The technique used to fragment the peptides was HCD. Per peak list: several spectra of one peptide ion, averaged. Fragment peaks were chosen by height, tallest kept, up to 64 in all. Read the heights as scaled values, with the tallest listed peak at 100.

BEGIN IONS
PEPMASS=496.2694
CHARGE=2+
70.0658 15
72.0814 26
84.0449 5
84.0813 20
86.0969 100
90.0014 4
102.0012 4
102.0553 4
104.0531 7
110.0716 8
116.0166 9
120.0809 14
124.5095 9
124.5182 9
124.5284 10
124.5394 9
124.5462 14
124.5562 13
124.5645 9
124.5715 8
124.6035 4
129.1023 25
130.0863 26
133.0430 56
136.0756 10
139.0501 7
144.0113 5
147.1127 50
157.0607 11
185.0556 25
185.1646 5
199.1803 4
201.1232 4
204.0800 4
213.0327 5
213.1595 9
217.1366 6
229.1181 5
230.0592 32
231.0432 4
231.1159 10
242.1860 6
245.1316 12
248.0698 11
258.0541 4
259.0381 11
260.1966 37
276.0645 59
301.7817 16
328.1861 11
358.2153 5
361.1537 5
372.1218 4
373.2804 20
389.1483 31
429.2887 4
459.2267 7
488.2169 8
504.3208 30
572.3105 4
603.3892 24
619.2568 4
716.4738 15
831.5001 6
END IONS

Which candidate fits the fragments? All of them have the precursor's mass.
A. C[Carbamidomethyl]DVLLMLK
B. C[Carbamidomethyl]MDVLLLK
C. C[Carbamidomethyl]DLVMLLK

The answer is C.

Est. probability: 0.99
Assignments: 72.0814 is imm V, 84.0813 is imm K-NH3, 86.0969 is imm L/I, 104.0531 is imm M, 129.1023 is y1-H2O, 130.0863 is y1-NH3, 133.0430 is a1, 147.1127 is y1, 185.1646 is internal LV-CO, 201.1232 is internal DL-CO, 213.1595 is internal LV, 217.1366 is internal ML-CO, 229.1181 is internal DL, 231.1159 is internal VM, 242.1860 is y2-H2O, 245.1316 is internal ML, 248.0698 is a2, 258.0541 is b2-H2O, 260.1966 is y2, 276.0645 is b2, 328.1861 is internal DLV, 358.2153 is internal MLL, 361.1537 is a3, 373.2804 is y3, 389.1483 is b3, 459.2267 is internal DLVM, 488.2169 is b4, 504.3208 is y4, 603.3892 is y5, 619.2568 is b5, 716.4738 is y6, 831.5001 is y7